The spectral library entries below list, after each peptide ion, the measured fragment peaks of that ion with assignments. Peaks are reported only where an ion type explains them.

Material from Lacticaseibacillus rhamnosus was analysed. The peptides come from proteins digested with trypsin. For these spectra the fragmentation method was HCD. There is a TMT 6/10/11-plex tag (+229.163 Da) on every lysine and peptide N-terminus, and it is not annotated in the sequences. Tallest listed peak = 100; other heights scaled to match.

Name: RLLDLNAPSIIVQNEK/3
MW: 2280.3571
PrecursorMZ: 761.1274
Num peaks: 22
230.1706 46 intact tag
364.2375 20 b4^2+
376.2758 48 y1
477.7990 44 b6^2+
505.3200 33 y2
513.3196 27 b7^2+
561.8459 24 b8^2+
605.3622 89 b9^2+
619.3627 67 y3
652.8987 56 b10-H2O^2+
661.9050 72 b10^2+
718.4447 80 b11^2+
730.3956 36 y4-NH3
747.4183 77 y4
767.9799 24 b12^2+
832.0064 18 b13^2+
846.4913 100 y5
959.5775 43 y6
997.6421 20 a7
1025.6315 33 b7
1294.7981 23 a10
1322.7939 20 b10
Confidence: almost certain, 99%

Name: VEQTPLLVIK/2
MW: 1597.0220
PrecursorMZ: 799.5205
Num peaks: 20
230.1702 76 intact tag
301.2432 23 a1
329.2388 37 b1
376.2757 52 y1
458.2799 46 b2
489.3616 56 y2
586.3398 42 b3
588.4310 28 y3
659.3951 13 a4
687.3885 82 b4
790.5131 21 precursor-H2O^2+
791.0118 22 precursor-NH3^2+
897.5300 19 b6
911.6506 100 y6
1010.6030 48 b7
1012.6925 22 y7
1109.6770 40 b8
1140.7655 12 y8
1222.7600 29 b9
1269.8055 21 y9
Confidence: almost certain, 99%

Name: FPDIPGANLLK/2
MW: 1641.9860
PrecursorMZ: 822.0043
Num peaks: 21
213.0875 7 internal PD
230.1705 70 intact tag
340.1618 5 internal PGAN
349.2439 39 a1
376.2761 32 y1
377.2389 81 b1
471.3028 9 y7^2+
489.3621 14 y2
566.3307 6 internal PGANLL
589.3191 100 b3
602.4431 6 y3
674.4051 4 a4
702.4033 38 b4
716.4875 8 y4
787.5271 4 y5
844.5475 4 y6
941.5997 89 y7
1041.5565 6 b8
1054.6825 34 y8
1154.6458 4 b9
1266.7617 55 y10
Confidence: almost certain, 99%

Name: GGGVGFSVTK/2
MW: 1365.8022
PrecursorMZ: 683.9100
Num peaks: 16
230.1701 100 intact tag
287.1907 11 b1
344.2152 9 b2
376.2758 30 y1
472.3080 20 a4
477.3241 24 y2
500.3038 18 b4
557.3244 14 b5
674.9030 10 precursor-H2O^2+
704.3936 11 b6
791.4265 21 b7
810.5009 11 y5
867.5131 20 y6
890.4972 10 b8
991.5427 24 b9
1080.6360 9 y9
Confidence: almost certain, 99%